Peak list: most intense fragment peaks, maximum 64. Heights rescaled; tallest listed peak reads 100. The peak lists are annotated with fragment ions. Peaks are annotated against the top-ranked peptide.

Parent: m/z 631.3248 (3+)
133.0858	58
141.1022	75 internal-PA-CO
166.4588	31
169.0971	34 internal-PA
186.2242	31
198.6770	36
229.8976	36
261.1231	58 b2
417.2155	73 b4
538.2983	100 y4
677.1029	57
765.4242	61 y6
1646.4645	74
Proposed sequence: PYGVAQDEPAVLNPFFK (90%)
PTMs: none
Chemical formula: C90H130N20O25
Monoisotopic mass: 1890.9516 Da
Share of listed intensity explained: 55%
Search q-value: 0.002
Precursor neutral mass: 1890.953 Da

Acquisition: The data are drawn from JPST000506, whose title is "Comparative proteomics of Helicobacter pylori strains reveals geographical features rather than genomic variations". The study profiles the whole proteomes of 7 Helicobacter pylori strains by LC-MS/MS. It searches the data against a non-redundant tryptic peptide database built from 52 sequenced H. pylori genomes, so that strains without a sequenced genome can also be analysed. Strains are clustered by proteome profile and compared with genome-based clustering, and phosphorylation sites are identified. Recorded for this sample: organism: Helicobacter pylori. Proteolysis: trypsin.